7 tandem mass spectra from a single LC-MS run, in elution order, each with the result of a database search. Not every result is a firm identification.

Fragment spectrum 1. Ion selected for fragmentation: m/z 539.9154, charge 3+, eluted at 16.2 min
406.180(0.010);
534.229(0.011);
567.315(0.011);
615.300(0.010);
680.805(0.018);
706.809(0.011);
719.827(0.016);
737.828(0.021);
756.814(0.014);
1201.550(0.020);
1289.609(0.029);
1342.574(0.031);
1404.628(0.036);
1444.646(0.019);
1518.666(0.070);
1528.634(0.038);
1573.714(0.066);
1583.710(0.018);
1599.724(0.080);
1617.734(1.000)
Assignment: VNDGEGQVTLTYKR, carrying a calcium ion in place of two protons (+37.947 Da) at an undetermined site
Estimated confidence: 40%
Next best: n/a
Peak assignments:
y13 1518.666
y12 1404.628
y11 1289.609
y4 567.315

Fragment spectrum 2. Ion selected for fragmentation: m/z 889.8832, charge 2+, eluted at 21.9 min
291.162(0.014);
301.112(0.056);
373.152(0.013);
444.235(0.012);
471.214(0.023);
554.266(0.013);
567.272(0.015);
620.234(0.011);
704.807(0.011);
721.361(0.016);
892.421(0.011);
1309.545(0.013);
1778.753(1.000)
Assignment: [Carbamidomethyl]-GGEAVLHTC[Carbamidomethyl]EDFDGSK
Estimated confidence: 35%
Next best: n/a
Peak assignments:
b3 301.112
b5 471.214
b7 721.361
y3 291.162

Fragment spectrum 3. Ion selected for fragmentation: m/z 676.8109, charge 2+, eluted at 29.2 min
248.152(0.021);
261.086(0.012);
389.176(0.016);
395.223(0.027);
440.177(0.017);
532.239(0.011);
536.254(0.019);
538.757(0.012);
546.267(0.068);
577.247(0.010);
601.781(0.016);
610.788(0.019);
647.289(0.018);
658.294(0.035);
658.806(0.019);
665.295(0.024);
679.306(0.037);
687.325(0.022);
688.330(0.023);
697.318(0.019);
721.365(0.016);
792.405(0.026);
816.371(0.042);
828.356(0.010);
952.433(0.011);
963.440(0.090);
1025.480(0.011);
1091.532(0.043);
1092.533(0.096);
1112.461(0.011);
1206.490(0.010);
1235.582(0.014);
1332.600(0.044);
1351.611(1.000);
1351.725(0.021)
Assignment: MEKFEYEFTK via the M+1 peak
Estimated confidence: 99%
Next best: n/a
Peak assignments:
precursor 1351.611
y8 isotope 1092.533
y7 963.440
y8^2+ 546.267
y8 1091.532
y6 816.371
y3 395.223
b5 665.295
y5 isotope 688.330
y5 687.325
y9^2+ 610.788
b4 536.254
b5-18 647.289
internal FEY 440.177
y9-18^2+ 601.781
b3 389.176
b2 261.086
b6 828.356

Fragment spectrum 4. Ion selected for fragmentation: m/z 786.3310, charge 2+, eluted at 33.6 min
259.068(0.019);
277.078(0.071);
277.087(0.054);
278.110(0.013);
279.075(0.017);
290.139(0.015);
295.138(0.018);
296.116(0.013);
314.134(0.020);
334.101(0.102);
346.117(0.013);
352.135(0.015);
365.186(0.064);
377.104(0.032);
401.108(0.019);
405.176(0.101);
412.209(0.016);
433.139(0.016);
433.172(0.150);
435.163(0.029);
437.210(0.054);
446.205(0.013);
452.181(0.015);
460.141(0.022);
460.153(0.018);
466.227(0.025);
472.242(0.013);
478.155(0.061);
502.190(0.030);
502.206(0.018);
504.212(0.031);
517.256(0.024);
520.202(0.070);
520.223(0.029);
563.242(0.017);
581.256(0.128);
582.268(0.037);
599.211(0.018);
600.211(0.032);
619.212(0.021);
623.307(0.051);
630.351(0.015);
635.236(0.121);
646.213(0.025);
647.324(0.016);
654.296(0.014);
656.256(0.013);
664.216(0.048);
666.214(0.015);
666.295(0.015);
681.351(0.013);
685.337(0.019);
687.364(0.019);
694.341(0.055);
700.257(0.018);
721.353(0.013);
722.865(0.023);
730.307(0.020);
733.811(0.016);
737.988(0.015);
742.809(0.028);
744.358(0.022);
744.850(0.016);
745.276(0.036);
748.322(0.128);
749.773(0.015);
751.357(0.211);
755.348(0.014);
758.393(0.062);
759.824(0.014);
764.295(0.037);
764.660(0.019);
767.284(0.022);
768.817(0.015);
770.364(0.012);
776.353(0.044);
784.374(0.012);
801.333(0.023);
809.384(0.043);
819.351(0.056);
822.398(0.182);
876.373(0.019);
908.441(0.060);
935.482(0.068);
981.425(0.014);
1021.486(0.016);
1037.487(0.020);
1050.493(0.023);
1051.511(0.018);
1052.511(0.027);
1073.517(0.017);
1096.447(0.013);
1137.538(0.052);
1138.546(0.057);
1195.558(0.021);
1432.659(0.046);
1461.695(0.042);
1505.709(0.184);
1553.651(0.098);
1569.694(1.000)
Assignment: SC[Carbamidomethyl]ETGEVDASVFDR
Estimated confidence: 90%
Next best: n/a
Peak assignments:
b4 478.155
y8 908.441
y6 694.341
y3 437.210
y5 623.307
b6 664.216
y7 809.384
b7-18 745.276
b3 377.104
y13^2+ 742.809
b6-18 646.213
y11 1195.558
y9 1037.487
b4-18 460.153
y13-18^2+ 733.811
y2 290.139
y12-17^2+ 654.296
y8-17^2+ 446.205

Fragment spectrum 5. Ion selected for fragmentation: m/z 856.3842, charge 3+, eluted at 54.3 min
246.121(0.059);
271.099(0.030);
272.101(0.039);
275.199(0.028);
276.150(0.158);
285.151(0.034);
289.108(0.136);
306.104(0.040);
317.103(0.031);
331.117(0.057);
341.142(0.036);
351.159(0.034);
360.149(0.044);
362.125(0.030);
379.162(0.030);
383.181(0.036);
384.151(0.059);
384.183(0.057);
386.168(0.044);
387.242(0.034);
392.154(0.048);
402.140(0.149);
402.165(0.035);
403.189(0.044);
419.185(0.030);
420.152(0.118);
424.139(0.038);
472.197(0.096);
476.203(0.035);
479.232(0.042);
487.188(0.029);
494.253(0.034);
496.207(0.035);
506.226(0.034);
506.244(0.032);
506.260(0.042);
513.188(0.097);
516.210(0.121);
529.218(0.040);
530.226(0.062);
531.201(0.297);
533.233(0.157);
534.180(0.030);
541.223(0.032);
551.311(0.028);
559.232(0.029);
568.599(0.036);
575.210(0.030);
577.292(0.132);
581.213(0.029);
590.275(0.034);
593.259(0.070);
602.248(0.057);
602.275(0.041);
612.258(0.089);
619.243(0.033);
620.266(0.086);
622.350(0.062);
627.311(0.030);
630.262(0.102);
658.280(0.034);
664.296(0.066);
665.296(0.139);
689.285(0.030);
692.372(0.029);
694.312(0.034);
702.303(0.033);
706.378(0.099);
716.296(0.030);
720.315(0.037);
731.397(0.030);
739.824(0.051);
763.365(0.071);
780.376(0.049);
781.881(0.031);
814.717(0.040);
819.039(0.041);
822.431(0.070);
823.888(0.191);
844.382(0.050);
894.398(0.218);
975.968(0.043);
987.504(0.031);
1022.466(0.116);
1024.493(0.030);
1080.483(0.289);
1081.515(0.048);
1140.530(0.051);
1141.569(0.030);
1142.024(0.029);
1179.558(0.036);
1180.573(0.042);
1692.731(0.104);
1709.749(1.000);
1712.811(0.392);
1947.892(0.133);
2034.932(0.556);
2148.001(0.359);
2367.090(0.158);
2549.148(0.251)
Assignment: NSSMLSSDVSAGYDPAYGE[Methyl]AFEKK
Estimated confidence: 40%
Next best: n/a
Peak assignments:
y19 2034.932
y20 2148.001
y15^2+ 823.888
b5 533.233
b4-18 402.140
b3 289.108
y18 1947.892
y10^2+ 577.292
b5-17 516.210
b4 420.152
b6 620.266
y7 822.431
y5 622.350
b6-18 602.248
y14^2+ 780.376
a4 392.154
b3-18 271.099
b7-18 689.285
internal SAGY 379.162
y4 551.311

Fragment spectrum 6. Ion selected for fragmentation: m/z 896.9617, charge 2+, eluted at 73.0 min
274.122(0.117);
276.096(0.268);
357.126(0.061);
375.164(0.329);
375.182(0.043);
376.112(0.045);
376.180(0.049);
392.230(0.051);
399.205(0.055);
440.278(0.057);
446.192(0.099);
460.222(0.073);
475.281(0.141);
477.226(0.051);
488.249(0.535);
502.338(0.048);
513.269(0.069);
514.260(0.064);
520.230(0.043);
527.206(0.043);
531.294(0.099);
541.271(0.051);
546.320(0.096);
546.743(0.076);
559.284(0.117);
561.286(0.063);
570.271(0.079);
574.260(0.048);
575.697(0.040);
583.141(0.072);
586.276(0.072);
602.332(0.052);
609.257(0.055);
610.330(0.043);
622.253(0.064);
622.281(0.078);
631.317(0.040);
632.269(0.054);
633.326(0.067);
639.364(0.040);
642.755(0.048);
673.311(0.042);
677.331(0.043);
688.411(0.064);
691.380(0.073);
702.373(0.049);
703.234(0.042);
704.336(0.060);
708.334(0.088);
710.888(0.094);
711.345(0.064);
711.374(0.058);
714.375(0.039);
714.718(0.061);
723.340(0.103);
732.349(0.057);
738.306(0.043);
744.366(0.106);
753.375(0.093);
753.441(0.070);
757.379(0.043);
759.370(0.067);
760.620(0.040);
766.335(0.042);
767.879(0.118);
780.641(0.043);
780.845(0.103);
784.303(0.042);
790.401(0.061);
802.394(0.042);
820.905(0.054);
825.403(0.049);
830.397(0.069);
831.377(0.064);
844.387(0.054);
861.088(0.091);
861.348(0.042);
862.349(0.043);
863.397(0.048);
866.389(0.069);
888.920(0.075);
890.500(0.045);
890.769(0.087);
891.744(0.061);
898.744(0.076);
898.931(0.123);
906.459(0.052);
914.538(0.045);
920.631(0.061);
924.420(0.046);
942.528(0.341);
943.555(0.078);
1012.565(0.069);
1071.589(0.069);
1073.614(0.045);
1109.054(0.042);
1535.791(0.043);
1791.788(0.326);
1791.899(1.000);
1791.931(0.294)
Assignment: [Carbamyl]-TMVIAYEPIWAIGTGK
Estimated confidence: 90%
Next best: n/a
Peak assignments:
b4 488.249
y9 942.528
b3 375.164
b2 276.096
y5 475.281
b5 559.284
y6 546.320
y10 1071.589
b6-18 704.336
internal IAYE 477.226
b5-18 541.271
y7-18 714.375

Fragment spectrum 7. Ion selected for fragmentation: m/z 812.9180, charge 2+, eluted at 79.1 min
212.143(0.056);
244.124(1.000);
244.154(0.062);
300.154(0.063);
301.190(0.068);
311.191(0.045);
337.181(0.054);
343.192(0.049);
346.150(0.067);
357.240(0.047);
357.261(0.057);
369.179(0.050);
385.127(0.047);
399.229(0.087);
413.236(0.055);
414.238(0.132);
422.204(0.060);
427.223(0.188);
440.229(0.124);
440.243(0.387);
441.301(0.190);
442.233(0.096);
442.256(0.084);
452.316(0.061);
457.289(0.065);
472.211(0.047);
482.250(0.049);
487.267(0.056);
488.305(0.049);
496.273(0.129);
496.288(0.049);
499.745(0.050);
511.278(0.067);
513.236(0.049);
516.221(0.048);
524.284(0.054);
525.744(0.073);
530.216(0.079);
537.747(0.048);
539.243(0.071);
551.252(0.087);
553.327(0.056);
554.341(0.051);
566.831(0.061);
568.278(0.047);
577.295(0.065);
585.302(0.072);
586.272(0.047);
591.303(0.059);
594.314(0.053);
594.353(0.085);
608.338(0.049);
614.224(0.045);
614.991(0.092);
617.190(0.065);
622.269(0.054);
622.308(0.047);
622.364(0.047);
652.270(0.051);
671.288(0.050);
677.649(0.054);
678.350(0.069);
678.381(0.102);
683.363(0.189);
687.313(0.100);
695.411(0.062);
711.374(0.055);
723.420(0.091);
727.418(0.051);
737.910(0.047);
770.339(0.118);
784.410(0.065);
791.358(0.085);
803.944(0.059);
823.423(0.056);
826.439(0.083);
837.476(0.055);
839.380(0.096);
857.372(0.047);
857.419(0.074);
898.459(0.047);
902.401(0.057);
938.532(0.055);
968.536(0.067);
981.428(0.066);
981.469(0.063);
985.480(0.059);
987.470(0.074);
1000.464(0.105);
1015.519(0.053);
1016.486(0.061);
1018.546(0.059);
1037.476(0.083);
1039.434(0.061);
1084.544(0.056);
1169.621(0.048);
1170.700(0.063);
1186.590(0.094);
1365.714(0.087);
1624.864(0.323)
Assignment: GANLAEMTNLGLPVPQ
Estimated confidence: 90%
Next best: n/a
Peak assignments:
y2 244.124
y4 440.243
b5 427.223
b8-18 770.339
b7 687.313
y7 723.420
a5 399.229
y13-17 1365.714
b6-17 539.243
b9 902.401
y5 553.327
y8 837.476
y9 938.532
y3 343.192

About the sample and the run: enzyme=trypsin.